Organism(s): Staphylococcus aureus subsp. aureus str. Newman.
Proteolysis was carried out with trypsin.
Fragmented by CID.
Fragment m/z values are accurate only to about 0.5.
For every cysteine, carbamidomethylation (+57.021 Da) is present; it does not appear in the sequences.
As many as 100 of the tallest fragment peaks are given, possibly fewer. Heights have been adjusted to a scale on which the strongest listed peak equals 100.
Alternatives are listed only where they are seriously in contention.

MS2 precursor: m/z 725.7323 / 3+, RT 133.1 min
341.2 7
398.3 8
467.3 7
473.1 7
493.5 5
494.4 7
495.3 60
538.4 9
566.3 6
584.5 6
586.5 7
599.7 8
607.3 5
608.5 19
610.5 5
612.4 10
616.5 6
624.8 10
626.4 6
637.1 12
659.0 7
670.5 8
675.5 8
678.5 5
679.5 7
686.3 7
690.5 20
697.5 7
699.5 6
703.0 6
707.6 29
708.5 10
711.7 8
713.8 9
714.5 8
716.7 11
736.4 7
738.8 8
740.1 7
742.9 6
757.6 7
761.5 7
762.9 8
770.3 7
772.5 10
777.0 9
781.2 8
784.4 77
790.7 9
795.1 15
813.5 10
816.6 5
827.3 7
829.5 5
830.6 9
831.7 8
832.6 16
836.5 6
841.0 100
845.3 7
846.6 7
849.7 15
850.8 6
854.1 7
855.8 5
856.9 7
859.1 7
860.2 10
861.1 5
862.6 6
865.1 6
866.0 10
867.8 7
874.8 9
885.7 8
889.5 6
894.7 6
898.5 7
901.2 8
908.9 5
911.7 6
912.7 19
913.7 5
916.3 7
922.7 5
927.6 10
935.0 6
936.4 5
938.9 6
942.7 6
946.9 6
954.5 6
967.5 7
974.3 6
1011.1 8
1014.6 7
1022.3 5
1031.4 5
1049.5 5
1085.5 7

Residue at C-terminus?
K, lysine.

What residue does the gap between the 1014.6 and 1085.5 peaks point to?
The spacing comes out at 70.9. That corresponds to alanine (A), residue mass 71.0.

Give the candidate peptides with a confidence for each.
MINK(+8)DIYQALQQLIPNEK(+8)
P(correct): 0.99
Could also be: none

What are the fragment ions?
398.3 (y3) | 495.3 (y4 or b4) | 599.7 (b10(2+)) | 608.5 (y5) | 784.4 (b13(2+)) | 841.0 (y14(2+) or b14(2+)) | 849.7 (y7) | 850.8 (y7 M+1) | 1011.1 (b17(2+)) | 1014.6 (b8) | 1085.5 (b9)